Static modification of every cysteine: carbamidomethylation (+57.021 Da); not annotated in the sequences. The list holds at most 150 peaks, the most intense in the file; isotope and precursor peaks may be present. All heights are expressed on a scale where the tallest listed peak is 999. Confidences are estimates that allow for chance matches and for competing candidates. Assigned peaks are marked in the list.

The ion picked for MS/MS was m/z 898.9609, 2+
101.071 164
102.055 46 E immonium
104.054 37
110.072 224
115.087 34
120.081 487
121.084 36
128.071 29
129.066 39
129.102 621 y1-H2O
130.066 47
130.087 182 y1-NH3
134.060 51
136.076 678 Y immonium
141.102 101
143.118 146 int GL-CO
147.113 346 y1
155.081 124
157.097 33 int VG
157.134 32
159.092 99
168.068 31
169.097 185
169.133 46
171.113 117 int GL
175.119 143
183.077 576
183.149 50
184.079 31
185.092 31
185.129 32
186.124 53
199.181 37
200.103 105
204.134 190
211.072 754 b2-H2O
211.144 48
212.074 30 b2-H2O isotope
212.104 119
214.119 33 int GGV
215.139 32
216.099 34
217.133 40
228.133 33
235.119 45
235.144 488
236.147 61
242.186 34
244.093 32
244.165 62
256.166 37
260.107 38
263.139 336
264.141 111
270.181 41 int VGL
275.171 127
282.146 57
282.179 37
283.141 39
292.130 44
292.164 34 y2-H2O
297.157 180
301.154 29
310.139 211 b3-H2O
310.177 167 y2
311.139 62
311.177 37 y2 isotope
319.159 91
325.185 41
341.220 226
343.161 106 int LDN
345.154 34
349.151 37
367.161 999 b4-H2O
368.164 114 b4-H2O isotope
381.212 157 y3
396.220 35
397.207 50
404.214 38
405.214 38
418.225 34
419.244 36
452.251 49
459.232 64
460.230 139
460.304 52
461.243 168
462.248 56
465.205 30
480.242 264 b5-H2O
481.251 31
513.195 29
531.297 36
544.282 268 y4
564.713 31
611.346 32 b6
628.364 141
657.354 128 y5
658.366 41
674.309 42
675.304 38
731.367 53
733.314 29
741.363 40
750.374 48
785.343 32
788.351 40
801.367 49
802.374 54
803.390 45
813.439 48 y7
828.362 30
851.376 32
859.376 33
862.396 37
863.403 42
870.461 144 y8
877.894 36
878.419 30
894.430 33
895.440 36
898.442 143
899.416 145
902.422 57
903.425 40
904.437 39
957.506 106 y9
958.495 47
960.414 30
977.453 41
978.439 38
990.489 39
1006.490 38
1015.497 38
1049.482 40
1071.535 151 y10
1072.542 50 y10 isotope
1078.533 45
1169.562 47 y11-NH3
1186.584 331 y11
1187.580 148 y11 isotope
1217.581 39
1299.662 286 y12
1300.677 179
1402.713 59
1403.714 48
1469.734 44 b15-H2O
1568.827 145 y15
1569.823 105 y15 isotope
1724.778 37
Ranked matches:
1. (ac)-GEVGLLDNSGGVIYAYK [99%]
Intensity explained: 45%; Cleavages seen: 12 of 16; Protein match: Peroxisomal sarcosine oxidase (PIPOX, Q9P0Z9); Position in protein: 137-153; Order taken from the database: G1-E2, V3-L5, G11-V12
Likely interfering peptide: VYFPAQYVDQTDLEKYNNVEAGK (3+), giving 204.134 = y2, 263.139 = b2, 275.171 = y3, 404.214 = y4, 731.367 = y7, 894.430 = y8

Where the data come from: Sample from Homo sapiens. Experimental condition: material: liver tissue; method: LC-MS/MS, Q Exactive HF. Proteolysis was carried out with trypsin. Precursor fragmentation: HCD.